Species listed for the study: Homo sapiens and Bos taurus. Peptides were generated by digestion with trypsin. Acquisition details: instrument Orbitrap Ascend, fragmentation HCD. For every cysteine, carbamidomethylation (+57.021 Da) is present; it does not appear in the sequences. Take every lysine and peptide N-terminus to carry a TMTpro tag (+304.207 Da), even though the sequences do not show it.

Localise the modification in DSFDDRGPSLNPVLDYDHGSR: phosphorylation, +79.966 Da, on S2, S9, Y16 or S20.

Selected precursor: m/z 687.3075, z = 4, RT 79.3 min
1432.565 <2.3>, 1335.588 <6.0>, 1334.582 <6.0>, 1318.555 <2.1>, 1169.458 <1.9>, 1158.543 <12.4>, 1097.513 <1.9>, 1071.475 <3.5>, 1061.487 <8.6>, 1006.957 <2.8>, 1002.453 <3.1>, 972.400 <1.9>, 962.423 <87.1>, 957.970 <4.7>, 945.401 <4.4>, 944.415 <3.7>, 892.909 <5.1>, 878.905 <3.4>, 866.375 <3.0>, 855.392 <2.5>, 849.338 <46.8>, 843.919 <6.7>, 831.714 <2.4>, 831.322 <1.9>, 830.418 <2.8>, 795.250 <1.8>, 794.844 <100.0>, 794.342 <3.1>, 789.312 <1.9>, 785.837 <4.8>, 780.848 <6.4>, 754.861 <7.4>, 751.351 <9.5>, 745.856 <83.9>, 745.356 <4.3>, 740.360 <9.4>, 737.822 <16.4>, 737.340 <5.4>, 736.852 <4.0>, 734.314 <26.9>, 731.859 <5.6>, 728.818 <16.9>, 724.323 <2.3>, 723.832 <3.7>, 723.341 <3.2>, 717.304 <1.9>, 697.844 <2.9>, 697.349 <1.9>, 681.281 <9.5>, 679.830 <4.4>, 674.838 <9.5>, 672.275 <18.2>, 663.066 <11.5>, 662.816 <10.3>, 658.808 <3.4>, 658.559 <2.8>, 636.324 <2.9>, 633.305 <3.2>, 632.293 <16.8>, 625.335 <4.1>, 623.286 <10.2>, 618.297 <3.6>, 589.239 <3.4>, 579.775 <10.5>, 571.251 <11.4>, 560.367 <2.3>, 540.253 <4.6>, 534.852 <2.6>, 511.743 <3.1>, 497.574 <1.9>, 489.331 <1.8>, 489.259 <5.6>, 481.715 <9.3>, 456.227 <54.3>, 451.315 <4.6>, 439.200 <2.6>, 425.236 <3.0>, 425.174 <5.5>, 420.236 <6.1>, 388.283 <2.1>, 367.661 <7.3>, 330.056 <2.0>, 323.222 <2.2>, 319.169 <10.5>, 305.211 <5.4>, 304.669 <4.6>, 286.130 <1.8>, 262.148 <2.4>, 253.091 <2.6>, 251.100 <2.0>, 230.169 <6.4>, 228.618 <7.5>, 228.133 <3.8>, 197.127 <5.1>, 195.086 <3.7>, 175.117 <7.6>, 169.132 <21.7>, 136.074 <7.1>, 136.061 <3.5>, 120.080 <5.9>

The assignment to S2 agrees with b7++ at 589.239, y17+++ at 633.305 and y13++ at 736.852, while the assignment to S9 does not. S2 fits b10++ at 737.822, b11++ at 794.844 and y8 at 962.423; the alternative, Y16, fails to. Ion(s) y4 at 456.227, b11++ at 794.844 and y8 at 962.423: match for S2, no match for S20. The answer is S2, corresponding to DS[Phospho]FDDRGPSLNPVLDYDHGSR.

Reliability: secure
Fragment ions:
- 120.080: imm. F
- 136.074: imm. Y
- 169.132: internal PV-CO
- 175.117: y1
- 195.086: internal HG
- 197.127: internal PV
- 228.133: internal LN
- 228.618: y4++
- 253.091: internal DH
- 262.148: y2
- 286.130: y5++
- 305.211: cleaved tag
- 319.169: y3
- 367.661: y6++
- 420.236: b1
- 425.174: y7++
- 425.236: internal PVLD
- 439.200: y4-NH3
- 456.227: y4
- 481.715: y8++
- 489.259: b2-H3PO4
- 511.743: b6-H3PO4++
- 540.253: b7-H3PO4++
- 571.251: y5
- 579.775: y10++
- 589.239: b7++
- 632.293: b9-H3PO4++
- 633.305: y17+++
- 636.324: b3-H3PO4
- 662.816: precursor-H3PO4++++
- 663.066: precursor-H3PO4++++ iso1
- 672.275: b9-H2O++
- 681.281: b9++
- 728.818: b10-H2O++
- 736.852: y13++
- 737.822: b10++
- 745.856: b11-H3PO4++
- 751.351: b4-H3PO4
- 785.837: b11-H2O++
- 794.844: b11++
- 831.322: b4-H2O
- 843.919: b13-H3PO4++
- 866.375: b5-H3PO4
- 892.909: b13++
- 944.415: y8-H2O
- 945.401: y8-NH3
- 957.970: b15-H3PO4++
- 962.423: y8
- 1006.957: b15++
- 1061.487: y9
- 1158.543: y10